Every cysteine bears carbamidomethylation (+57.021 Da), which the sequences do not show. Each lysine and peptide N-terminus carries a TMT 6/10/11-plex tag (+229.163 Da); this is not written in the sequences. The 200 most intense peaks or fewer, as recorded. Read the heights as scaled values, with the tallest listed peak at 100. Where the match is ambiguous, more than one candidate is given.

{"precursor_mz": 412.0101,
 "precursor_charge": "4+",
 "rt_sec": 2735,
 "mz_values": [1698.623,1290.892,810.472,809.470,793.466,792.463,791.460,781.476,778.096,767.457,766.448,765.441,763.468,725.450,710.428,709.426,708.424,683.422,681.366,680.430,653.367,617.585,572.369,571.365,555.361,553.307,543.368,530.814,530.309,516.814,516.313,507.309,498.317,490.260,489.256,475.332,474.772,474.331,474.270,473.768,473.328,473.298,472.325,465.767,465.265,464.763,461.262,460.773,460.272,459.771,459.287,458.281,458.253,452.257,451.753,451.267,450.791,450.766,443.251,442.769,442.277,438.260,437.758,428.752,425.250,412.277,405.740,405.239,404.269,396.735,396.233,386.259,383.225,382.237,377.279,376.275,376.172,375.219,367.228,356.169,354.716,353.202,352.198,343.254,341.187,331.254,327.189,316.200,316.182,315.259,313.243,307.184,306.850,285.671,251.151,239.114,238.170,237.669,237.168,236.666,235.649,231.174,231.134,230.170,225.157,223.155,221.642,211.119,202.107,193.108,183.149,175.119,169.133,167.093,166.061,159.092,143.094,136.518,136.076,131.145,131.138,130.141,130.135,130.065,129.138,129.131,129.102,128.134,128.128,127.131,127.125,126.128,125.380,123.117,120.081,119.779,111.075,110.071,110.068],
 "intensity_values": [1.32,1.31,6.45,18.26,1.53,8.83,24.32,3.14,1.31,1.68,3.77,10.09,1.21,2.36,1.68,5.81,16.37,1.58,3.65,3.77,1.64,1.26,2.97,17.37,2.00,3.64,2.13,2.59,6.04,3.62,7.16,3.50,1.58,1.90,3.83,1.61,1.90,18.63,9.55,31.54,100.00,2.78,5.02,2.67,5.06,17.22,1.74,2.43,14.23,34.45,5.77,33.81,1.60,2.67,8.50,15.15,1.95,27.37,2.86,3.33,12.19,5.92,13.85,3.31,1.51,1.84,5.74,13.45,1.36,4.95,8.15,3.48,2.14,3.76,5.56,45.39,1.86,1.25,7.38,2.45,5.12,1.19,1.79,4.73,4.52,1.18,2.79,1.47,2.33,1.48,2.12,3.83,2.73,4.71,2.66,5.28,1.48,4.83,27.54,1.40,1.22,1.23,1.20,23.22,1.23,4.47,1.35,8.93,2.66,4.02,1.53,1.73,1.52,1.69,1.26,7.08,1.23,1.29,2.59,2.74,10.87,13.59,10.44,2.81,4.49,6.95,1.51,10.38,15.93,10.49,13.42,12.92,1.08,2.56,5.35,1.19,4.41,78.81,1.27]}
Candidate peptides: {"IDIHTHILPK": "firm, 99%"}
Monoisotopic mass: 1644.0129 Da
Precursor error: -0.9 ppm
Intensity explained: 70%
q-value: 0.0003
Protein match: 2-amino-3-carboxymuconate-6-semialdehyde decarboxylase (Acmsd, Q8R519)
Taxon: Mus musculus
Residues whose order the peaks leave open: none
Matched peaks: 473.328 (y(2)) | 110.071 (immonium H) | 376.275 (y(1)) | 458.281 (b(2)) | 473.768 (b(6)^2) | 237.168 (y(2)^2) | 791.460 (b(5)-H2O) | 230.170 (intact tag) | 474.331 (y(2)+i) | 809.470 (b(5)) | 571.365 (b(3)) | 464.763 (b(6)-H2O^2) | 708.424 (b(4)) | 128.128 (reporter ion) | 130.141 (reporter ion) | 405.239 (b(5)^2) | 127.125 (reporter ion) | 126.128 (reporter ion) | 131.138 (reporter ion) | 127.131 (reporter ion) | 130.135 (reporter ion) | 128.134 (reporter ion) | 474.270 (b(6)^2+i) | 211.119 (int. HT-CO) | 792.463 (b(5)-H2O+i) | 396.233 (b(5)-H2O^2) | 129.131 (reporter ion) | 810.472 (b(5)+i) | 530.309 (b(7)^2) | 709.426 (b(4)+i) | 459.287 (b(2)+i) | 405.740 (b(5)^2+i) | 377.279 (y(1)+i) | 239.114 (int. HT) | 354.716 (b(4)^2) | 465.265 (b(6)-H2O^2+i) | 396.735 (b(5)-H2O^2+i) | 237.669 (y(2)^2+i) | 343.254 (b(1)) | 129.138 (reporter ion) | 223.155 (int. IH-CO) | 111.075 (immonium H+i) | 489.256 (int. IHTH) | 680.430 (a(4)) | 781.476 (a(5)) | 572.369 (b(3)+i) | 131.145 (reporter ion) | 465.767 (b(6)-H2O^2+2i) | 251.151 (int. IH) | 530.814 (b(7)^2+i) | 316.182 (b(6)^3) | 543.368 (a(3)) | 474.772 (b(6)^2+2i) | 490.260 (int. IHTH+i) | 376.172 (int. HTH) | 352.198 (int. IHT) | 710.428 (b(4)+2i) | 475.332 (y(2)+2i) | 793.466 (b(5)-H2O+2i) | 315.259 (a(1)) | 238.170 (y(2)^2+2i) | 231.174 (intact tag+i)

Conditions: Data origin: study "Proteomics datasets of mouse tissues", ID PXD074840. organism=Mus musculus. Recorded for this sample: strain: C57BL/6N; sex: male and female mixed in TMT set. The proteins were cleaved with trypsin. Setup: Orbitrap Exploris 240, HCD.